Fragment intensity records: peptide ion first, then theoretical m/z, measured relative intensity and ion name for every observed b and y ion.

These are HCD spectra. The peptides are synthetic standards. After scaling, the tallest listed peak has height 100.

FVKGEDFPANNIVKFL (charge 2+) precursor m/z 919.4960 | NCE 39
1332.6583 ... 8 b12
1219.5742 ... 30 b11
1105.5312 ... 16 b10
1015.5935 ... 9 y9
991.4883 ... 22 b9
823.3985 ... 87 b7
676.3301 ... 54 b6
610.2908 ... 18 b11(2+)
561.3031 ... 32 b5
506.3337 ... 13 y4
496.2478 ... 12 b9(2+)
460.7292 ... 12 b8(2+)
432.2605 ... 30 b4
407.2653 ... 100 y3
375.2391 ... 28 b3
279.1703 ... 60 y2
247.1441 ... 35 b2
132.1019 ... 7 y1

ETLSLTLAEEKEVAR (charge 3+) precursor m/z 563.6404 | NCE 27
1145.6161 ... 3 y10
1044.5684 ... 4 y9
931.4843 ... 13 y8
860.4472 ... 8 y7
780.4356 ... 4 y14(2+)
731.4046 ... 7 y6
729.9117 ... 34 y13(2+)
673.3698 ... 100 y12(2+)
629.8537 ... 55 y11(2+)
602.3621 ... 5 y5
573.3117 ... 87 y10(2+)
522.7878 ... 23 y9(2+)
474.2671 ... 5 y4
466.2458 ... 19 y8(2+)
430.7273 ... 2 y7(2+)
366.2060 ... 1 y6(2+)
345.2245 ... 3 y3
344.1816 ... 1 b3
301.6847 ... 1 y5(2+)
246.1561 ... 2 y2
231.0975 ... 8 b2
175.1190 ... 2 y1

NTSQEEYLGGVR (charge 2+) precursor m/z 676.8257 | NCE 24
1238.6012 ... 1 y11
1178.5323 ... 2 b11
1137.5535 ... 79 y10
1079.4640 ... 1 b10
1050.5215 ... 40 y9
1022.4425 ... 1 b9
965.4211 ... 6 b8
922.4629 ... 67 y8
852.3370 ... 4 b7
793.4203 ... 44 y7
689.2737 ... 7 b6
664.3777 ... 44 y6
619.8042 ... 14 y11(2+)
569.2804 ... 24 y10(2+)
560.2311 ... 9 b5
525.7643 ... 7 y9(2+)
501.3144 ... 32 y5
461.7351 ... 1 y8(2+)
431.1885 ... 9 b4
388.2303 ... 63 y4
331.2088 ... 12 y3
303.1299 ... 5 b3
274.1874 ... 3 y2
216.0979 ... 100 b2
175.1190 ... 13 y1

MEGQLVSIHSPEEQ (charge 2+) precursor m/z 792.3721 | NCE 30
1452.6965 ... 3 y13
1437.6678 ... 9 b13
1323.6539 ... 28 y12
1308.6252 ... 11 b12
1266.6324 ... 3 y11
1138.5739 ... 37 y10
1082.5299 ... 11 b10
1025.4899 ... 61 y9
995.4979 ... 9 b9
926.4214 ... 81 y8
858.4390 ... 2 b8
839.3893 ... 16 y7
745.3549 ... 3 b7
726.3053 ... 49 y6
662.3306 ... 1 y12(2+)
658.3229 ... 9 b6
589.2464 ... 34 y5
559.2545 ... 26 b5
513.2485 ... 1 y9(2+)
502.2144 ... 59 y4
446.1704 ... 49 b4
405.1616 ... 2 y3
318.1118 ... 27 b3
276.1190 ... 14 y2
261.0904 ... 100 b2
147.0764 ... 47 y1

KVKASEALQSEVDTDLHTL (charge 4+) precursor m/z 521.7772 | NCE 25
913.4625 ... 7 y8
827.4985 ... 2 b8
814.3941 ... 18 y7
699.3672 ... 8 y6
693.3672 ... 5 b13(2+)
635.8537 ... 4 b12(2+)
598.3195 ... 6 y5
586.3195 ... 32 b11(2+)
521.7982 ... 100 b10(2+)
478.2822 ... 10 b9(2+)
414.2529 ... 3 b8(2+)
407.7007 ... 1 y7(2+)
370.2085 ... 2 y3
350.1872 ... 2 y6(2+)
242.1499 ... 1 y4(2+)
132.1019 ... 25 y1

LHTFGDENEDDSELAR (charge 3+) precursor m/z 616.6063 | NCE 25
1489.5714 ... 1 b13
1360.5288 ... 1 b12
1273.4967 ... 2 b11
1158.4698 ... 2 b10
1048.4541 ... 5 y9
1043.4429 ... 7 b9
934.4113 ... 20 y8
914.4003 ... 31 b8
867.8637 ... 1 y15(2+)
837.3499 ... 1 b15(2+)
805.3687 ... 100 y7
801.8314 ... 1 b14(2+)
800.3574 ... 45 b7
799.3343 ... 1 y14(2+)
748.8104 ... 1 y13(2+)
745.2893 ... 2 b13(2+)
690.3417 ... 75 y6
680.7680 ... 4 b12(2+)
671.3148 ... 38 b6
637.2520 ... 8 b11(2+)
579.7385 ... 12 b10(2+)
575.3148 ... 67 y5
556.2878 ... 10 b5
524.7307 ... 9 y9(2+)
522.2251 ... 27 b9(2+)
499.2664 ... 8 b4
488.2827 ... 41 y4
467.7093 ... 4 y8(2+)
457.7038 ... 17 b8(2+)
403.1880 ... 3 y7(2+)
400.6823 ... 9 b7(2+)
359.2401 ... 49 y3
352.1979 ... 11 b3
345.6745 ... 4 y6(2+)
336.1610 ... 5 b6(2+)
288.1610 ... 5 y5(2+)
251.1503 ... 25 b2
246.1561 ... 34 y2
244.6450 ... 1 y4(2+)
180.1237 ... 1 y3(2+)
175.1190 ... 16 y1

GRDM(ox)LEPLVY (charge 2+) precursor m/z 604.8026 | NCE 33
1027.5240 ... 15 b9
928.4557 ... 100 b8
815.3716 ... 4 b7
718.3188 ... 65 b6
589.2762 ... 14 b5
514.2657 ... 4 b9(2+)
491.2864 ... 6 y4
476.1922 ... 4 b4
464.7315 ... 12 b8(2+)
408.1895 ... 49 b7(2+)
359.6631 ... 8 b6(2+)
329.1568 ... 2 b3
281.1496 ... 21 y2
182.0812 ... 35 y1

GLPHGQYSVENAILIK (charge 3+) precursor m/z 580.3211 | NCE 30
1068.5109 ... 5 b10
986.5881 ... 8 y9
939.4683 ... 16 b9
899.5560 ... 32 y8
840.3999 ... 38 b8
800.4876 ... 100 y7
784.9252 ... 19 y14(2+)
753.3679 ... 26 b7
740.3832 ... 4 b14(2+)
736.3988 ... 8 y13(2+)
671.4450 ... 56 y6
627.2991 ... 10 b12(2+)
590.3045 ... 19 b6
557.4021 ... 18 y5
486.3650 ... 18 y4
470.2378 ... 4 b9(2+)
420.7036 ... 11 b8(2+)
405.2245 ... 4 b4
377.1876 ... 4 b7(2+)
373.2809 ... 47 y3
268.1656 ... 5 b3
260.1969 ... 25 y2
187.1441 ... 6 y3(2+)
171.1128 ... 16 b2
147.1128 ... 42 y1

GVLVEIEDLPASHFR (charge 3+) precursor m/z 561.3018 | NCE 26
1313.6484 ... 2 y11
1184.6058 ... 5 y10
1071.5217 ... 14 y9
942.4792 ... 13 y8
855.4458 ... 1 b8
827.4523 ... 11 y7
763.4041 ... 38 y13(2+)
754.3932 ... 1 b14(2+)
740.4189 ... 1 b7
714.3682 ... 95 y6
706.8621 ... 71 y12(2+)
657.3279 ... 100 y11(2+)
617.3154 ... 6 y5
611.3763 ... 2 b6
592.8066 ... 47 y10(2+)
546.2783 ... 7 y4
536.2645 ... 24 y9(2+)
498.2922 ... 5 b5
471.7432 ... 8 y8(2+)
459.2463 ... 4 y3
414.2298 ... 15 y7(2+)
369.2496 ... 11 b4
357.6877 ... 23 y6(2+)
322.1874 ... 5 y2
309.1613 ... 1 y5(2+)
273.6428 ... 1 y4(2+)
270.1812 ... 60 b3
230.1268 ... 1 y3(2+)
175.1190 ... 3 y1
157.0972 ... 28 b2